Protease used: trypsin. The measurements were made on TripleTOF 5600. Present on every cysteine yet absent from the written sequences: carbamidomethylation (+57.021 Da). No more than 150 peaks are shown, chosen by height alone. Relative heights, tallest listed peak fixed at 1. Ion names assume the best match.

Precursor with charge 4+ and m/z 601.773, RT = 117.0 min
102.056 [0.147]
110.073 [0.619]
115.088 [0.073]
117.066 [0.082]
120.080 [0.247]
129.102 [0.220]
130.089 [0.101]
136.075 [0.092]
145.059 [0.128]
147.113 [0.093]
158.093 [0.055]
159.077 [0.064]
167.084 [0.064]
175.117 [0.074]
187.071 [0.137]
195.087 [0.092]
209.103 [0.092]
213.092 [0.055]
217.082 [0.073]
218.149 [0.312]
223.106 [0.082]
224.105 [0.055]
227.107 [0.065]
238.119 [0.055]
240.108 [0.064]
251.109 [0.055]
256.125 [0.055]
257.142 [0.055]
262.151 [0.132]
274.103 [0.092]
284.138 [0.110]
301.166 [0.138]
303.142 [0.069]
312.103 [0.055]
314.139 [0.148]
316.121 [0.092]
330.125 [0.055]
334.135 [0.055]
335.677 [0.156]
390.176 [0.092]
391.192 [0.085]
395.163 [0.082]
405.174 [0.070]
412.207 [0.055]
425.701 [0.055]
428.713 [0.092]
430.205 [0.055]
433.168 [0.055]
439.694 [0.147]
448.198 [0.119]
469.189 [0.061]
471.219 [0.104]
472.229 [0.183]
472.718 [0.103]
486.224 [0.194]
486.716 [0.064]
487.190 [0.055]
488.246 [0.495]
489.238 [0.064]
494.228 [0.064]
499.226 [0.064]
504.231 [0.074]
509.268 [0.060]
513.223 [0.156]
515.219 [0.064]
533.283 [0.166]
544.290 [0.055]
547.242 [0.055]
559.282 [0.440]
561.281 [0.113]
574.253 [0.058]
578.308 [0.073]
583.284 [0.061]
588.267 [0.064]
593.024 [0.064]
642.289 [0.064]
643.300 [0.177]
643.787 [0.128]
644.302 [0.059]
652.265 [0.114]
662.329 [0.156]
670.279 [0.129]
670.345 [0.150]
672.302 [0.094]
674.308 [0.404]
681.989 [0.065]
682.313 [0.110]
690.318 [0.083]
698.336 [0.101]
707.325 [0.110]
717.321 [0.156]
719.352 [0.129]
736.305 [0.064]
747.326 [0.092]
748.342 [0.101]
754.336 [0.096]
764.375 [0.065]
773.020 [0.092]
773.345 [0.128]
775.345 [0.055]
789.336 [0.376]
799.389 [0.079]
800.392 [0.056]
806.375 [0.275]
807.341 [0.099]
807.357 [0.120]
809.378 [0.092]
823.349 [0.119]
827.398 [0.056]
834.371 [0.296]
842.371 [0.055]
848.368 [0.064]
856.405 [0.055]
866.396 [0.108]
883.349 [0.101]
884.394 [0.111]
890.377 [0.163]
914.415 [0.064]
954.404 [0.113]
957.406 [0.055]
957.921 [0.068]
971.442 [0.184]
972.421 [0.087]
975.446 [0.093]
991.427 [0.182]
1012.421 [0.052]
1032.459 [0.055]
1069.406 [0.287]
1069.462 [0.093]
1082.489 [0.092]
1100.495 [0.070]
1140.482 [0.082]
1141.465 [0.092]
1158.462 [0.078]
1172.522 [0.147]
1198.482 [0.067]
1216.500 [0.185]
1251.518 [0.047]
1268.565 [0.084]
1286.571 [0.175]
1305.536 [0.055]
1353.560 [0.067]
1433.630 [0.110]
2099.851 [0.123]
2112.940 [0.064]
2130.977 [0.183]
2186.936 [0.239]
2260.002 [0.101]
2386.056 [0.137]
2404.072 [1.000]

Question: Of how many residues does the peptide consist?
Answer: The peptide is 22 residues long.

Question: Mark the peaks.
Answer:
immonium E	102.056
immonium H	110.073
immonium F	120.080
y1-NH3	158.093
y1	175.117
b2	195.087
y2	262.151
b3-H2O	314.139
y3	391.192
b8-H2O^2	395.163
b9^2	439.694
y4-NH3	471.219
y4	488.246
b10^2	513.223
y5	559.282
b12^2	643.300
b7-H2O	652.265
b7	670.279
y6	674.308
y12^2	690.318
b13-H2O^2	698.336
b13^2	707.325
y7	789.336
y14^2	799.389
b8	807.341
y8	890.377
y17-NH3^2	971.442
y9	991.427
b11	1172.522
parent	2404.072

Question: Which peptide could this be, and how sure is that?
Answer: {"HGHGGSHHAFFLQTTDDAPESR": "high"}

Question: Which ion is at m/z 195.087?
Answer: m/z 195.087 is assigned as b2, that is, the first 2 residues (HG), charge 1+.

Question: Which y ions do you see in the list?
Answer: y1, y2, y3, y4, y5, y6, y7, y8, y9, y12 and y14.

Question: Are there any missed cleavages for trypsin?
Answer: Count: 0.